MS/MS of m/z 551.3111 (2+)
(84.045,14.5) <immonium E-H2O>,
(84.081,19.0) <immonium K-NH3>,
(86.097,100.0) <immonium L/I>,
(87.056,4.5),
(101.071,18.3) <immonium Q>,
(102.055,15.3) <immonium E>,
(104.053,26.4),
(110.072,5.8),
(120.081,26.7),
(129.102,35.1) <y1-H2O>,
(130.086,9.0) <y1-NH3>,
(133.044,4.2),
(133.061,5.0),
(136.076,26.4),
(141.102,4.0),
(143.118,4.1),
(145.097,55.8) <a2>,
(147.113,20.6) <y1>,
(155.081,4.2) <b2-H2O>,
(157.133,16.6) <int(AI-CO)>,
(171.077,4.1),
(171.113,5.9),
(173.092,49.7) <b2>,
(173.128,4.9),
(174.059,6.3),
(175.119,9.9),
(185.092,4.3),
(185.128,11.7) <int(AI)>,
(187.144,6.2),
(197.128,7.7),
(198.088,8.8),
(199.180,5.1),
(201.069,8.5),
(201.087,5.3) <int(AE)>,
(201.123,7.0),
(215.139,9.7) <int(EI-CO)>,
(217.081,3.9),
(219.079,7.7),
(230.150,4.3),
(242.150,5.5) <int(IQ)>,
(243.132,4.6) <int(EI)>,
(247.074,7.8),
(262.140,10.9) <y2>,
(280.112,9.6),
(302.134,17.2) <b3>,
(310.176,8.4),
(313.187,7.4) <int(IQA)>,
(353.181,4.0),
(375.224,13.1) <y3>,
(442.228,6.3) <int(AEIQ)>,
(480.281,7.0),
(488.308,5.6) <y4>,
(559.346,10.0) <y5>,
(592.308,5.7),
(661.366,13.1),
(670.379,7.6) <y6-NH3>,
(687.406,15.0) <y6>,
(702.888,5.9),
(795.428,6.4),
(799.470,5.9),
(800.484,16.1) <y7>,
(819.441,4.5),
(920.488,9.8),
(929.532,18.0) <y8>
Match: TAEIQAILDK, probability 0.99
PTMs: none
Theoretical neutral mass: 1100.6077 Da
Matched intensity: 64%
Bond coverage: 8 of 9
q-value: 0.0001
Species: Giardia intestinalis

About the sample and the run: Sample species: Giardia lamblia ATCC 50803. Sample conditions: material: trophozoite cells; medium: TYI-S-33; strain: WB-C6; genotype: parental, metronidazole sensitive. Proteolysis: trypsin. For these measurements the instrument was Q Exactive Plus and fragmentation was done by HCD.